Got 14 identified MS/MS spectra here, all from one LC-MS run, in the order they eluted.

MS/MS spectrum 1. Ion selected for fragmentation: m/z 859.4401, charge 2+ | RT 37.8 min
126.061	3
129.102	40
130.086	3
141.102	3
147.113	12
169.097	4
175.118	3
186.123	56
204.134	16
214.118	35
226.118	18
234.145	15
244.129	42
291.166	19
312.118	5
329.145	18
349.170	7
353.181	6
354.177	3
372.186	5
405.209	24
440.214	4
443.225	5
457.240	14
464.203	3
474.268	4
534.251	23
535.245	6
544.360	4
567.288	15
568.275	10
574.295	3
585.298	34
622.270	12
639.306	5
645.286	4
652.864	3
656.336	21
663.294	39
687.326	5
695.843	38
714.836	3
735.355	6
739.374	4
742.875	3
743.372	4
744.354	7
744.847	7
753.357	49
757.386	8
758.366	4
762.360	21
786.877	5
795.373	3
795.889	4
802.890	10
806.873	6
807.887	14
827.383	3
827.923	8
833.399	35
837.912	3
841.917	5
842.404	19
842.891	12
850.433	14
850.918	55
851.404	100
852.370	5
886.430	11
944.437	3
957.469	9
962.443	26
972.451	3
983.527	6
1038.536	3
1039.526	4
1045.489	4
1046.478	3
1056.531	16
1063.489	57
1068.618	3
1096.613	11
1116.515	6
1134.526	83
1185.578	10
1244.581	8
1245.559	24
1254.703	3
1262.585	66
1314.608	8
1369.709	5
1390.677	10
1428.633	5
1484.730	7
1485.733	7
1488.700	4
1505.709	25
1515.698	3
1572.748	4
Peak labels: 850.92 precursor-NH3²⁺, 129.10 y1-H2O, 226.12 b2-NH3, 234.15 y2, 850.43 precursor-H2O²⁺, 147.11 y1, 622.27 y6, 1096.61 b10, 1485.73 b14 isotope, 349.17 y3, 1484.73 b14, 535.25 y5, 983.53 b9, 735.36 y7, 1369.71 b13, 743.37 b14²⁺ isotope, 464.20 y4, 1068.62 a10, 742.88 b14²⁺, 1254.70 b12, 130.09 y1-NH3
Interpretation: NKVRGEEAVISADDSK - probable
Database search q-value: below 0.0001

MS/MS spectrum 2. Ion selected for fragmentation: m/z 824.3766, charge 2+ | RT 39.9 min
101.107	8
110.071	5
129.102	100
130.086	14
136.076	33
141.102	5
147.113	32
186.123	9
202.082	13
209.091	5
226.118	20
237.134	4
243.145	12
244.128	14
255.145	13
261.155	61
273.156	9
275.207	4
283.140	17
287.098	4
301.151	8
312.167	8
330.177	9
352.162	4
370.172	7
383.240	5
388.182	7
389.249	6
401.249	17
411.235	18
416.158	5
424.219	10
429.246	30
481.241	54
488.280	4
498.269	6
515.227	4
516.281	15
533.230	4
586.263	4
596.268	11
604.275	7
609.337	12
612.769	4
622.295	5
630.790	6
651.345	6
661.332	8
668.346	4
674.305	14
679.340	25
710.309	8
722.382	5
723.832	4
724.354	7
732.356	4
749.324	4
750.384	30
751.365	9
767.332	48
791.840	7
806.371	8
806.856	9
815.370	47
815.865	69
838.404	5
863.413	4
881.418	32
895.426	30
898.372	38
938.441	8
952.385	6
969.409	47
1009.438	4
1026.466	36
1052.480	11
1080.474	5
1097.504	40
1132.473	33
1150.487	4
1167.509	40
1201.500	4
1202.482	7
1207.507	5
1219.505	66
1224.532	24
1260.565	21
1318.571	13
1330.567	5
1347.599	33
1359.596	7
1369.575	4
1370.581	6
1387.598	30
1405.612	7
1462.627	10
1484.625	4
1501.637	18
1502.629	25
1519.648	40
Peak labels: 129.10 y1-H2O, 815.87 precursor-NH3²⁺, 1219.51 y11, 261.16 y2, 481.24 y4, 767.33 y7, 969.41 y9, 815.37 precursor-H2O²⁺, 1519.65 y15, 1167.51 b12, 898.37 y8, 136.08 Imm-Y, 1132.47 y10, 881.42 b9, 147.11 y1, 1387.60 b14, 429.25 b5, 750.38 b8, 1502.63 y15-NH3, 679.34 b7, 1224.53 b13, 226.12 b3-NH3, 1501.64 b15, 411.24 b5-H2O, 401.25 a5, 516.28 b6, 244.13 y2-NH3, 130.09 y1-NH3, 202.08 internal GGS, 1318.57 y12, 243.15 b3, 1052.48 b11, 596.27 y5, 424.22 y3, 1462.63 y14, 186.12 b2, 330.18 b4, 312.17 b4-H2O, 710.31 y6, 101.11 a1, 301.15 internal GGSV, 938.44 b10, 661.33 b7-H2O, 1359.60 a14, 1405.61 y13, 1202.48 y11-NH3, 498.27 b6-H2O, 952.39 y9-NH3, 651.35 a7, 1370.58 b14-H2O isotope, 722.38 a8, 1207.51 b13-NH3, 1369.58 b14-H2O, 1201.50 y11-H2O, 1150.49 b12-NH3, 287.10 internal GND, 488.28 a6, 749.32 y7-H2O, 863.41 b9-H2O, 612.77 b13²⁺
Interpretation: KGGSVSYAMGNDGYNK - confident
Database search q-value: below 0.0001

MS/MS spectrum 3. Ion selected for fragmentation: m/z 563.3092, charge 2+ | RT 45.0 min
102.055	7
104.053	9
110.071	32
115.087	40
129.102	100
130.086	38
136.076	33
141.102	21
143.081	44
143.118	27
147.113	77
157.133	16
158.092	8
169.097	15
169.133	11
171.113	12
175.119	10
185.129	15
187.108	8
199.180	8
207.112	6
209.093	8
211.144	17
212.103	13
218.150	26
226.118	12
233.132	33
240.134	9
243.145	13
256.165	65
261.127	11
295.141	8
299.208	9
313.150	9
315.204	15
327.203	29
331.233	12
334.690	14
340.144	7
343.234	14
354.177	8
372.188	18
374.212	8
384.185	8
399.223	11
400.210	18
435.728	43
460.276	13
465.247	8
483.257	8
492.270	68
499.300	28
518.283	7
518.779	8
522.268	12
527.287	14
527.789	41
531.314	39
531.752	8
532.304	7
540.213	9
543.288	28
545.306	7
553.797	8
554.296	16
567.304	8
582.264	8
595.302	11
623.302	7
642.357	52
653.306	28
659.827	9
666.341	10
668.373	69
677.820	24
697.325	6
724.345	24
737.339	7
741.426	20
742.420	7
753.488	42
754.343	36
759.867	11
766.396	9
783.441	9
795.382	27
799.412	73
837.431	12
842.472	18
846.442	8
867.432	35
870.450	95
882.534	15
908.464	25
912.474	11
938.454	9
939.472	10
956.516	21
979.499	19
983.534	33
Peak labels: 129.10 y1-H2O, 870.45 y8, 147.11 y1, 799.41 y7, 668.37 y6, 492.27 y9²⁺, 256.17 b3, 143.08 b2, 435.73 y8²⁺, 527.79 y10²⁺, 115.09 a2, 531.31 y5, 130.09 y1-NH3, 983.53 y9, 110.07 Imm-H, 327.20 b4, 795.38 b8, 218.15 y2, 908.46 b9, 979.50 b10, 400.21 y7²⁺, 157.13 internal AL-CO, 185.13 internal AL, 334.69 y6²⁺, 460.28 y4, 331.23 y3, 595.30 b6, 666.34 b7, 104.05 Imm-M, 299.21 a4, 518.78 y10-H2O²⁺, 567.30 a6, 102.06 Imm-E, 340.14 internal AMH
Interpretation: AALAMHAELAK - confident
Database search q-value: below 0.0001
Likely interfering peptide: M[Oxidation]IIGGGSAYSR, 2+, precursor 564.28. Ions: 175.12 y1, 261.13 b2, 374.21 b3, 697.33 y7, 754.34 y8, 867.43 y9

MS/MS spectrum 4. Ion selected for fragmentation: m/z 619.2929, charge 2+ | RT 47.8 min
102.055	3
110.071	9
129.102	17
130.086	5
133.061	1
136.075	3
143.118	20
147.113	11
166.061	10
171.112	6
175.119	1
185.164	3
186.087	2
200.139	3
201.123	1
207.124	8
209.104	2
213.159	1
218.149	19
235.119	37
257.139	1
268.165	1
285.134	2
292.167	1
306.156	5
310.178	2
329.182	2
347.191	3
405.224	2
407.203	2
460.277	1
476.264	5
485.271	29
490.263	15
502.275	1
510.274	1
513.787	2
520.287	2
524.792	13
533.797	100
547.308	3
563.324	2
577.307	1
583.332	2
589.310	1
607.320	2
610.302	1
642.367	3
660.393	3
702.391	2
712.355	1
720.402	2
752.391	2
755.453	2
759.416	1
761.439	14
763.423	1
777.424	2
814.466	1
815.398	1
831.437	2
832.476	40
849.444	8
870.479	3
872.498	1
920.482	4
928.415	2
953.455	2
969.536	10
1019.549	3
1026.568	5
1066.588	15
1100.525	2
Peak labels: 129.10 y1-H2O, 147.11 y1, 110.07 Imm-H, 130.09 y1-NH3, 136.08 Imm-Y, 310.18 y2, 928.42 b8, 953.46 y8, 285.13 b2, 1100.53 y9, 257.14 a2, 292.17 y2-H2O
Interpretation: HFDQALTDYK - probable
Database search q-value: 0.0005
Likely interfering peptide: AVPHATLSIEAK, 2+, precursor 618.85. Ions: 171.11 b2, 218.15 y2, 268.17 b3, 347.19 y3, 405.22 b4, 460.28 y4, 476.26 b5, 547.31 y5, 577.31 b6, 660.39 y6, 761.44 y7, 777.42 b8, 832.48 y8, 969.54 y9, 1019.55 b10, 1066.59 y10

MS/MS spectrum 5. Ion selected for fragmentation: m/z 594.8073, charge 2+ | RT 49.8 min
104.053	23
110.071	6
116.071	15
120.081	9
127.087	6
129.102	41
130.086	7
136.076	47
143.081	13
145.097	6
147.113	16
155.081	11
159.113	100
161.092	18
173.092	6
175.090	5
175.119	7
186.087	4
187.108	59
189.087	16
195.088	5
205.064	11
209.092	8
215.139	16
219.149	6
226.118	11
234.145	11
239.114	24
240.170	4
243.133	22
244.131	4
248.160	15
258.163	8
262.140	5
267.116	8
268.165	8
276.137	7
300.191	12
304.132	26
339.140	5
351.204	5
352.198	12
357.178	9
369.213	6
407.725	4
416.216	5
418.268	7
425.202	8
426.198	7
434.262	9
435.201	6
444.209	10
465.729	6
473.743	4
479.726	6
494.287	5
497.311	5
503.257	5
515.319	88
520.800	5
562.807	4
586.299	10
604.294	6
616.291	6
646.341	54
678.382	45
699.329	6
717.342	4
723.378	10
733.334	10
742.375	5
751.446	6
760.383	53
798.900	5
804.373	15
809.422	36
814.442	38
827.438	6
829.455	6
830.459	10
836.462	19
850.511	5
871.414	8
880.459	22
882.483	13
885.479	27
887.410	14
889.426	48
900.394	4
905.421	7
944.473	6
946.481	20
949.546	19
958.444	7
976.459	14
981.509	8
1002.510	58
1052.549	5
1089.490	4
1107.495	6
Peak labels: 159.11 a2, 187.11 b2, 1002.51 y9, 646.34 y6, 760.38 y7, 889.43 y8, 129.10 y1-H2O, 147.11 y1, 300.19 b3, 234.15 y2, 586.30 precursor-NH3²⁺, 357.18 internal LEN, 434.26 y4, 871.41 y8-H2O, 130.09 y1-NH3, 742.38 y7-H2O
Interpretation: SVLENPDSISK - confident
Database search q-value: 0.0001
Likely interfering peptide: STTDKAEATAMYPGITK, 3+, precursor 595.63. Ions: 189.09 b2, 248.16 y2, 418.27 y4, 515.32 y5, 604.29 b6, 678.38 y6, 733.33 b7, 804.37 b8, 809.42 y7, 880.46 y8, 905.42 b9, 976.46 b10, 981.51 y9, 1052.55 y10, 1107.50 b11

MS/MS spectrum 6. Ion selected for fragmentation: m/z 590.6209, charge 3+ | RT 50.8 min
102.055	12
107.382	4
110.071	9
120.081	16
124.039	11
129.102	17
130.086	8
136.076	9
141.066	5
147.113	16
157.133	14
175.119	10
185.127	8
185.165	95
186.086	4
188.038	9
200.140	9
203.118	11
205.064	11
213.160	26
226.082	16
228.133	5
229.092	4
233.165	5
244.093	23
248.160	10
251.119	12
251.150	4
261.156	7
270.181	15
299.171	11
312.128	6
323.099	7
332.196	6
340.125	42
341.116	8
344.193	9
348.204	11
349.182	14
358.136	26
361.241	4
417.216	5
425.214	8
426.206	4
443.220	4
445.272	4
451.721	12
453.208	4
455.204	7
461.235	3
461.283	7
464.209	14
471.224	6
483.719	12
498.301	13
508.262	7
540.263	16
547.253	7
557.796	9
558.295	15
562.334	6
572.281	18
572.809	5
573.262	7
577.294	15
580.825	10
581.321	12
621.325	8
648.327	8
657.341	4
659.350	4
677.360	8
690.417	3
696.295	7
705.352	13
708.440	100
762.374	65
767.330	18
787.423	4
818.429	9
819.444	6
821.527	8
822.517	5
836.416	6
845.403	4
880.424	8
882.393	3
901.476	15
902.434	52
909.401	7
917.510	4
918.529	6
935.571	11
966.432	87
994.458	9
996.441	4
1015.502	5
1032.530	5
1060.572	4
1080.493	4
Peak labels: 129.10 y1-H2O, 147.11 y1, 120.08 Imm-F, 705.35 y6-NH3, 136.08 Imm-Y, 130.09 y1-NH3, 621.33 y5, 677.36 b7, 547.25 y9²⁺, 836.42 y7, 996.44 y8, 659.35 b7-H2O
Interpretation: KVGFSASPC[Carbamidomethyl]NTPDYVK - probable
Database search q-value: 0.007
Likely interfering peptide: VIGM[Oxidation]GGALDSSR, 2+, precursor 589.79. Ions: 175.12 y1, 213.16 b2, 270.18 b3, 349.18 y3, 417.22 b4, 464.21 y4, 577.29 y5, 648.33 y6, 762.37 y8, 966.43 y10

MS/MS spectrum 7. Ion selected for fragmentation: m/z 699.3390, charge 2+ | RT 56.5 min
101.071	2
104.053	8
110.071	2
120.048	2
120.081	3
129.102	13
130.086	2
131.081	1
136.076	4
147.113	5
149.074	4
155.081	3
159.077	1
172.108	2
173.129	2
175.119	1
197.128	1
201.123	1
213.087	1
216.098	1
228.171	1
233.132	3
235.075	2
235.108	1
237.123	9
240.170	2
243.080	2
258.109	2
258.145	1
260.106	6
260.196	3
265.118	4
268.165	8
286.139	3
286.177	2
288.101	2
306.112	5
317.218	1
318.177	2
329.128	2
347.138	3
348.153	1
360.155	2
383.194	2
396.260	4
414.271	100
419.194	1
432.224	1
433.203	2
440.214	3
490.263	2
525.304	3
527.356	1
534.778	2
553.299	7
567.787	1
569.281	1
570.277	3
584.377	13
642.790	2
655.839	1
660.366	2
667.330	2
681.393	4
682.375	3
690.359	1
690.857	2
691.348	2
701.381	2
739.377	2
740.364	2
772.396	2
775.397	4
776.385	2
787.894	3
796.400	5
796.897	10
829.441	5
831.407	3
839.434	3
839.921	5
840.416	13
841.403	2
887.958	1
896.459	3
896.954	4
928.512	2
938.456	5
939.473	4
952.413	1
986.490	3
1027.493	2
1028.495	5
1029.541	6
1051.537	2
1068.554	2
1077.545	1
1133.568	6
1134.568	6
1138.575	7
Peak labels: 129.10 y1-H2O, 104.05 Imm-M, 1138.58 y10, 260.11 b2, 938.46 y8, 147.11 y1, 775.40 y7, 136.08 Imm-Y, 347.14 b3, 1051.54 y9, 243.08 b2-NH3, 490.26 y4, 660.37 y6, 329.13 b3-H2O, 101.07 Imm-Q, 130.09 y1-NH3, 258.15 y2-NH3
Interpretation: MQSLYDAVNTQK - probable
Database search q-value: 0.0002

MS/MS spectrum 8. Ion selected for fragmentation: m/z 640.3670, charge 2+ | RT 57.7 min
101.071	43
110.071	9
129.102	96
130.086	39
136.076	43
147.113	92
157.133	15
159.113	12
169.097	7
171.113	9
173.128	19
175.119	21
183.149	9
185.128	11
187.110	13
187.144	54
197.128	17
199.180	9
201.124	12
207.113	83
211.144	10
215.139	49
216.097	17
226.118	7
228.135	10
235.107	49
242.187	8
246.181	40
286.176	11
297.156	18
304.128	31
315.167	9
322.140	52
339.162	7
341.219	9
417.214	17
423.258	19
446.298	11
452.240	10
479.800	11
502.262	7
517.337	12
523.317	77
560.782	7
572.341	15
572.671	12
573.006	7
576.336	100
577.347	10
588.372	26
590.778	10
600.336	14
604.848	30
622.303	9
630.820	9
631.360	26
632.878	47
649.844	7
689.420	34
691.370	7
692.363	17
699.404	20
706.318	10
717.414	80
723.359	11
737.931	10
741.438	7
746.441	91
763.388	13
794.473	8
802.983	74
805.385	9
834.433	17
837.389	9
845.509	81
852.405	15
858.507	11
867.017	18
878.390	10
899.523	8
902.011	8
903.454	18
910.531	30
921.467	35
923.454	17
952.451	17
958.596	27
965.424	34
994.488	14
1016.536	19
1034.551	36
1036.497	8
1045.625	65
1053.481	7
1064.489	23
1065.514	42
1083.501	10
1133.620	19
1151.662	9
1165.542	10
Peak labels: 129.10 y1-H2O, 147.11 y1, 207.11 a2, 845.51 y8, 717.41 y7, 523.32 y10²⁺, 1045.63 y10, 322.14 b3, 235.11 b2, 136.08 Imm-Y, 246.18 y2, 130.09 y1-NH3, 1034.55 b10, 921.47 b9, 304.13 b3-H2O, 604.85 y11²⁺, 958.60 y9, 588.37 y6, 631.36 precursor-H2O²⁺, 699.40 y7-H2O, 173.13 internal SL-CO, 423.26 y8²⁺, 1133.62 b11, 1016.54 b10-H2O, 903.45 b9-H2O, 417.21 b4-H2O, 692.36 b6, 834.43 b8, 201.12 internal SL, 517.34 y5, 479.80 y9²⁺, 446.30 y4, 286.18 y6-NH3²⁺, 242.19 internal LK
Interpretation: AYSLKEAASLVK - confident
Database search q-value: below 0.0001

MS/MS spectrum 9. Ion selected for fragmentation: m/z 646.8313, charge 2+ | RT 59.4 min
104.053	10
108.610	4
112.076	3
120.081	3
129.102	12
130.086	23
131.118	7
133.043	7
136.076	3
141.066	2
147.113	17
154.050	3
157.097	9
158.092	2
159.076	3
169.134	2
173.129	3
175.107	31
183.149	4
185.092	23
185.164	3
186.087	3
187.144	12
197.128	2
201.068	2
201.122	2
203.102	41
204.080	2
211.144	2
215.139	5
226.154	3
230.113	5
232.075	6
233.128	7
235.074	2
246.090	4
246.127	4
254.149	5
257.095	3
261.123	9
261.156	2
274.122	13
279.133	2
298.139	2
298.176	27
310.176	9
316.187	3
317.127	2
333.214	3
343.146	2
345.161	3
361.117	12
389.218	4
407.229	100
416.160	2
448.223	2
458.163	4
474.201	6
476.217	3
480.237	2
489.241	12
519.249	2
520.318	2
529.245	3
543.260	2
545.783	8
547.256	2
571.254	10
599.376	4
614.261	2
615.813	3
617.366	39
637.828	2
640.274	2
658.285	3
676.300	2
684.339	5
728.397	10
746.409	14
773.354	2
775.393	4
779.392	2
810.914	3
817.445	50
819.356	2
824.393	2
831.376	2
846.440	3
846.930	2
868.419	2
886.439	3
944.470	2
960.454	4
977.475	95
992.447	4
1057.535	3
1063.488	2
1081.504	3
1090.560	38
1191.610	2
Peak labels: 407.23 y3, 977.48 y8, 817.45 y7, 203.10 b2, 617.37 y5, 1090.56 y9, 175.11 a2, 298.18 b3-H2O, 130.09 y1-NH3, 185.09 b2-H2O, 147.11 y1, 746.41 y6, 274.12 internal IC[Carbamidomethyl], 489.24 y8²⁺, 187.14 internal TI-CO, 361.12 internal C[Carbamidomethyl]AE, 129.10 y1-H2O, 728.40 y6-H2O, 310.18 y2, 261.12 internal PY, 545.78 y9²⁺, 133.04 Imm-C(cam), 233.13 internal PY-CO, 232.08 internal C[Carbamidomethyl]A, 474.20 internal IC[Carbamidomethyl]AE, 215.14 internal TI, 389.22 y3-H2O, 960.45 y8-NH3, 246.13 internal IC[Carbamidomethyl]-CO, 183.15 internal PI-CO, 658.29 b6-H2O, 316.19 b3, 345.16 internal IC[Carbamidomethyl]A, 476.22 b4, 886.44 b8, 529.25 b5-H2O, 136.08 Imm-Y, 1191.61 y10, 204.08 internal C[Carbamidomethyl]A-CO, 676.30 b6, 520.32 y4, 773.35 b7, 197.13 internal TI-H2O, 298.14 internal AEP, 211.14 internal PI, 637.83 precursor-H2O²⁺, 480.24 y8-H2O²⁺, 448.22 a4, 547.26 b5, 868.42 b8-H2O
Interpretation: TTIC[Carbamidomethyl]AEPIPYK - confident
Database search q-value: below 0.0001

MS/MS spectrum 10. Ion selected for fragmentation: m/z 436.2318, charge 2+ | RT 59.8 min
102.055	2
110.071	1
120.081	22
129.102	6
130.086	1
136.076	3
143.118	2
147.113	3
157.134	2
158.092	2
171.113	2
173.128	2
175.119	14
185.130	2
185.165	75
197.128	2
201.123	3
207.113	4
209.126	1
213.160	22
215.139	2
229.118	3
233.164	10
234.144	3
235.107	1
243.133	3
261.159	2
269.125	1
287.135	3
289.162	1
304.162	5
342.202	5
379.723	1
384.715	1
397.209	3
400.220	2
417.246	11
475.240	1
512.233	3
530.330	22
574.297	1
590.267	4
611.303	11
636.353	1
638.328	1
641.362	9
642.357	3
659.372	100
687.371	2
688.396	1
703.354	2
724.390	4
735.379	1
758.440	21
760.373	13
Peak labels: 120.08 Imm-F, 611.30 y5, 233.16 a2, 129.10 y1-H2O, 724.39 y6, 147.11 y1, 397.21 y3, 136.08 Imm-Y, 512.23 y4, 234.14 y2, 261.16 b2, 638.33 b5, 130.09 y1-NH3
Interpretation: FLVDYSK - confident
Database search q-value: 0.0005
Likely interfering peptide: LVEIIER, 2+, precursor 436.27. Ions: 175.12 y1, 213.16 b2, 304.16 y2, 342.20 b3, 417.25 y3, 530.33 y4, 659.37 y5, 758.44 y6

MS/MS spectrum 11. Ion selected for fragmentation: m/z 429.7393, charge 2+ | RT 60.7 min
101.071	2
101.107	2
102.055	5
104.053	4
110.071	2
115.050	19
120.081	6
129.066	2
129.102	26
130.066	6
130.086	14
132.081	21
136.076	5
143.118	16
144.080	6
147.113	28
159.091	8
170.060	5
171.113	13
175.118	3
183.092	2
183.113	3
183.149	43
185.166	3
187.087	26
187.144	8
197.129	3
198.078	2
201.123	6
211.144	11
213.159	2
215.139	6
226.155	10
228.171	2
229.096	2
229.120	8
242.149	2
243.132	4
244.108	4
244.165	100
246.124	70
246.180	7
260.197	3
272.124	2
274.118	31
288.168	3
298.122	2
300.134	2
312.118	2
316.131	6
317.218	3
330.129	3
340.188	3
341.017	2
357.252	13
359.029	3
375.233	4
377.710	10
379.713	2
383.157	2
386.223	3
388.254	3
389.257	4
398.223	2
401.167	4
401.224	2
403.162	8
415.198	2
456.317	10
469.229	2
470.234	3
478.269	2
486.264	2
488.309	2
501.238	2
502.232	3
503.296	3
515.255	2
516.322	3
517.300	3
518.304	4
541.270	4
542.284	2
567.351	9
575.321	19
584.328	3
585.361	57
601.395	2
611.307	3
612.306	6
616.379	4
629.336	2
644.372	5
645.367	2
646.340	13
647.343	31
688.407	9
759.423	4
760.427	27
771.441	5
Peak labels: 244.17 y2, 246.12 a2, 585.36 y5, 183.15 internal LP-CO, 274.12 b2, 147.11 y1, 129.10 y1-H2O, 130.09 y1-NH3, 357.25 y3, 211.14 internal LP, 377.71 y6-NH3²⁺, 226.16 y2-H2O, 456.32 y4, 567.35 y5-H2O, 229.12 internal EV, 159.09 Imm-W, 403.16 b3, 316.13 internal WE, 201.12 internal EV-CO, 771.44 y6, 102.06 Imm-E, 185.17 internal VL-CO, 502.23 b4, 386.22 y6²⁺, 213.16 internal VL, 415.20 internal WEV, 101.11 Imm-K
Interpretation: SWEVLPK - confident
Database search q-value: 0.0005

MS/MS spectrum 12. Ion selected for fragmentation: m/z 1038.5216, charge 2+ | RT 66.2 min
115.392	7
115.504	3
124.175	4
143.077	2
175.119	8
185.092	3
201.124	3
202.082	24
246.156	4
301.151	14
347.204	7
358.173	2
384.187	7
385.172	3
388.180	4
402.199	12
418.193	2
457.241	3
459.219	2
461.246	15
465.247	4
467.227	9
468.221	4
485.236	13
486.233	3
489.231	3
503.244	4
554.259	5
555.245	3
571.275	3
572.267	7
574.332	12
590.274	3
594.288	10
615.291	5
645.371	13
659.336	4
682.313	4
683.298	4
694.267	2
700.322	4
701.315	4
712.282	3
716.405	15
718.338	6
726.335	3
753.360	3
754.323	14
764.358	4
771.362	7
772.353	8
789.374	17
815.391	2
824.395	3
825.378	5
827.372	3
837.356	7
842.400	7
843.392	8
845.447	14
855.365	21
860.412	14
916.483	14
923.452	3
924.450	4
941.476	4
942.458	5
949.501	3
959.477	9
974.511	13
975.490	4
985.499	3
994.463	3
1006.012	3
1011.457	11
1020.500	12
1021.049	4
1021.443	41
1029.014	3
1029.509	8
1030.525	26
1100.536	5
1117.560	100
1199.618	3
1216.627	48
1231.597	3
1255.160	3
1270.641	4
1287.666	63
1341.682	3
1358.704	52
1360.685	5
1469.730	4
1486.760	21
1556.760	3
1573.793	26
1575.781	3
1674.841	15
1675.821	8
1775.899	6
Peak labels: 1117.56 y11, 1287.67 y13, 1358.70 y14, 1216.63 y12, 1573.79 y16, 1030.53 y10, 202.08 b2, 1486.76 y15, 789.37 b8, 1674.84 y17, 716.41 y7, 461.25 y4, 860.41 b9, 916.48 y9, 845.45 y8, 301.15 b3, 645.37 y6, 485.24 b5-H2O, 574.33 y5, 402.20 b4, 959.48 b10, 843.39 b9-NH3, 772.35 b8-NH3, 1029.51 precursor-H2O²⁺, 175.12 y1, 572.27 b6-H2O, 842.40 b9-H2O, 347.20 y3, 771.36 b8-H2O, 384.19 b4-H2O, 718.34 b7, 1775.90 y18, 1100.54 y11-NH3, 942.46 b10-NH3, 1469.73 y15-NH3, 246.16 y2, 941.48 b10-H2O, 700.32 b7-H2O, 503.24 b5, 1270.64 y13-NH3, 388.18 internal TSQA, 701.32 b7-NH3, 590.27 b6, 385.17 b4-NH3, 1341.68 y14-NH3, 201.12 internal VT, 1556.76 y16-NH3, 1231.60 b13, 358.17 internal SQAA, 418.19 internal TTSQ
Interpretation: SNVTTSQAAVSNAEAALNTAR - confident
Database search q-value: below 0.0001

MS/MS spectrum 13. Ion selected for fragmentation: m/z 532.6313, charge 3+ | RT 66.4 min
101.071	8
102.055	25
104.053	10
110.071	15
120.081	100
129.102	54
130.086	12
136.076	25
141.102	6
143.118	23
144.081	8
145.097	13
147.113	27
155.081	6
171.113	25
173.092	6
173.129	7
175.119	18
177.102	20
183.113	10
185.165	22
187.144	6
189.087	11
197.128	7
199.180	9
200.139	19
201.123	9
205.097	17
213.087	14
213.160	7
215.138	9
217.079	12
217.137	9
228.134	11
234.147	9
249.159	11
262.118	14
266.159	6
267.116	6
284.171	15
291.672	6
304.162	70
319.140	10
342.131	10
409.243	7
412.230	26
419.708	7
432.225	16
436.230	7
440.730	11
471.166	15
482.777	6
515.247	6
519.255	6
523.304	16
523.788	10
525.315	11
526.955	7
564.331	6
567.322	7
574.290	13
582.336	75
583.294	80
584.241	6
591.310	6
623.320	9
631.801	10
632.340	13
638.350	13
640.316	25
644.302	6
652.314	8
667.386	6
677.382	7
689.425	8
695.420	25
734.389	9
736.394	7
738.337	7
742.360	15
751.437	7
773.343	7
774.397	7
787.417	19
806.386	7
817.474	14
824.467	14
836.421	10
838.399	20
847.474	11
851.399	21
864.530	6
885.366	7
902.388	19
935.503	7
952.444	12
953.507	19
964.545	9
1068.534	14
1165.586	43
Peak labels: 120.08 Imm-F, 129.10 y1-H2O, 147.11 y1, 102.06 Imm-E, 817.47 y8, 632.34 b6, 130.09 y1-NH3, 836.42 b8, 964.55 y9, 215.14 y4-NH3²⁺, 234.15 y2, 734.39 y14²⁺, 689.43 y6, 526.96 precursor-NH3³⁺, 409.24 y8²⁺, 519.26 b5, 482.78 y9²⁺
Interpretation: KFGEGIFGADKVLSK - confident
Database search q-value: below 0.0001
Likely interfering peptide: IGFNPDEEIGLGAHK, 3+, precursor 532.94. Ions: 171.11 b2, 284.17 y2, 412.23 y4, 432.23 b4, 525.32 y5, 582.34 y6, 644.30 b6, 695.42 y7, 773.34 b7, 824.47 y8, 902.39 b8, 953.51 y9, 1068.53 y10, 1165.59 y11

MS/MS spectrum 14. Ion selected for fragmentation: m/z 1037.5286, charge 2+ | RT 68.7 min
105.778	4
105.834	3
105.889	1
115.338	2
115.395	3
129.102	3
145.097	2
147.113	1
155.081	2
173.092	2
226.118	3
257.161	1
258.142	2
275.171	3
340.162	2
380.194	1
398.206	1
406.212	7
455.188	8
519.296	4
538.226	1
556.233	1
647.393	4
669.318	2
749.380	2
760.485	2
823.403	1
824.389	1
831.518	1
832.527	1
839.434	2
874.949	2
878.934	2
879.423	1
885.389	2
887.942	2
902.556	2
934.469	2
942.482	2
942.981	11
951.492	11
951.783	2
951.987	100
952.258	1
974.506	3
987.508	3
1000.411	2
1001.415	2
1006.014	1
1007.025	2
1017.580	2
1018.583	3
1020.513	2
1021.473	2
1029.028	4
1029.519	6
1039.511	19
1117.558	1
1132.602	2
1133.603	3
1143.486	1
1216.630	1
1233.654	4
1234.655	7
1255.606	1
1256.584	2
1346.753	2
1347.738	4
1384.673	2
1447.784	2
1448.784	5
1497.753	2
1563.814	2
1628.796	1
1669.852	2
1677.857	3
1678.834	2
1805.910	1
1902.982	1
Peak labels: 951.49 y18²⁺, 942.98 y18-NH3²⁺, 455.19 internal PGAND, 406.21 y3, 1029.03 precursor-NH3²⁺, 519.30 y4, 1233.65 y11, 647.39 y5, 129.10 y1-H2O, 226.12 internal APG, 275.17 y2, 1018.58 y9 isotope, 340.16 internal PGAN, 902.56 y8, 145.10 a2, 1017.58 y9, 1447.78 y13, 155.08 b2-H2O, 258.14 y2-NH3, 760.49 y6, 1346.75 y12, 173.09 b2, 1132.60 y10, 942.48 y18-H2O²⁺, 147.11 y1, 832.53 y7 isotope, 380.19 b5-H2O, 831.52 y7, 823.40 b9-H2O, 257.16 y2-H2O, 1216.63 y11-NH3, 824.39 b9-NH3, 398.21 b5
Interpretation: TAPGANDTLTDDAALKIMQK - confident
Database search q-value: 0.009

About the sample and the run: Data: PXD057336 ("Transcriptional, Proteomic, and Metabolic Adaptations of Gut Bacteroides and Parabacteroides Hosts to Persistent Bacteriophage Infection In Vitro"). Proteins were subjected to digestion with trypsin. The spectra come from Orbitrap Exploris 480, and fragmentation was by HCD.